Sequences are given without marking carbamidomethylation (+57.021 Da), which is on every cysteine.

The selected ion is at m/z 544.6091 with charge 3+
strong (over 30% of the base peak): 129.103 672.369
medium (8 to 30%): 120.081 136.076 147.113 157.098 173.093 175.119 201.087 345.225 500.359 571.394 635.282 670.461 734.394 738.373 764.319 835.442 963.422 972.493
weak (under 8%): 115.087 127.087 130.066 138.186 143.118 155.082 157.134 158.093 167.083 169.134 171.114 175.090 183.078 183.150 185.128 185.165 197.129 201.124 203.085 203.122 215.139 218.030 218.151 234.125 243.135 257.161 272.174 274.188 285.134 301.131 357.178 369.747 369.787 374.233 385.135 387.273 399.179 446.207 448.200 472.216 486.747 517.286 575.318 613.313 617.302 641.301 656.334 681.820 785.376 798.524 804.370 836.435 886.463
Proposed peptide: GVLENFHYPTEGLR
Reliability: 99%
Modifications: none
Formula: C74H110N20O22
Error: -3.0 ppm
Share of listed intensity explained: 58%
Bond coverage: 9 of 13
Source protein: Protein tyrosine phosphatase (Pden_0216, A1AYI6)
Organism: Paracoccus denitrificans
Peak annotations:
120.081  imm(F)
129.103  a2
136.076  imm(Y)
143.118  GL-28 internal
157.098  b2
158.093  y1-17
171.114  GL internal
175.119  y1
215.139  LE-28 internal
243.135  LE internal
285.134  FH internal
301.131  HY internal
345.225  y3
357.178  LEN internal
399.179  NFH internal
448.200  FHY internal
472.216  b8-17^2
486.747  y8^2
575.318  y5
617.302  y10^2
672.369  y6
681.820  y11^2
738.373  y12^2
835.442  y7
972.493  y8

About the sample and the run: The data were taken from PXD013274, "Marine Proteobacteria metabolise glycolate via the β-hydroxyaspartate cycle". Sample origin: Paracoccus denitrificans PD1222. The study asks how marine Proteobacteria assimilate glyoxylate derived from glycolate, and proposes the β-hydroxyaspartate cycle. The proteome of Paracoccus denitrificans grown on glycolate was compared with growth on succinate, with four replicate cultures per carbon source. Protein digestion was performed with trypsin. Which instrument? Q Exactive.